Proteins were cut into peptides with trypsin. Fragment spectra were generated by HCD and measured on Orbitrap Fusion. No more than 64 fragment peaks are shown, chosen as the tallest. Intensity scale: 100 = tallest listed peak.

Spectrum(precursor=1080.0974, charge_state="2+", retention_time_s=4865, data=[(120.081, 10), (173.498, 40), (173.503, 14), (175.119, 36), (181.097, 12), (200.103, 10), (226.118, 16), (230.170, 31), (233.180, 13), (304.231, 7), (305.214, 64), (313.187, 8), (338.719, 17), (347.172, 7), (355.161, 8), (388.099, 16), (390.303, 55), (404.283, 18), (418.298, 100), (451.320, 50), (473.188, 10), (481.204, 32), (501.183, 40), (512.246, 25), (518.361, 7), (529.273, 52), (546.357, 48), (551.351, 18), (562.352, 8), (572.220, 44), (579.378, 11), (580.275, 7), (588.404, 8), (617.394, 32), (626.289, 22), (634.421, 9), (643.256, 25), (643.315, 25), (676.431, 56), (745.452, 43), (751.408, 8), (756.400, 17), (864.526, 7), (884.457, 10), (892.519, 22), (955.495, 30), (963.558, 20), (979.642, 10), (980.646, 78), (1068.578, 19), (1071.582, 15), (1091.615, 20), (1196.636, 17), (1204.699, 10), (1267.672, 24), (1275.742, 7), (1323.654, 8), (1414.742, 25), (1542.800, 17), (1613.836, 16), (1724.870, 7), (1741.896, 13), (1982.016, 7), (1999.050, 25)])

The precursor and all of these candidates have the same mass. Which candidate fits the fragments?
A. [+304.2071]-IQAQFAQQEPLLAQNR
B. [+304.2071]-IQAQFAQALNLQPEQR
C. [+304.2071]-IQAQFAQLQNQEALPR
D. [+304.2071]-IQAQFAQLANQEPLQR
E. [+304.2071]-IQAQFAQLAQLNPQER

Option E.

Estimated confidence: secure, 99%
Annotation: 175.119: y1, 529.273: y4, 643.315: y5, 756.400: y6, 884.457: y7, 955.495: y8, 1068.578: y9, 1196.636: y10, 1267.672: y11, 1414.742: y12, 1542.800: y13, 1613.836: y14, 1741.896: y15, 418.298: b1, 546.357: b2, 617.394: b3, 745.452: b4, 892.519: b5, 963.558: b6, 1091.615: b7, 1204.699: b8, 1275.742: b9, 512.246: y4-NH3, 626.289: y5-NH3, 1724.870: y15-NH3, 390.303: a1, 518.361: a2, 864.526: a5, 1071.582: parent-NH3²⁺, 200.103: int QA, 226.118: int PQ, 313.187: int AQL, 347.172: int AQF, 355.161: int PQE, 120.081: imm F, 305.214: intact tag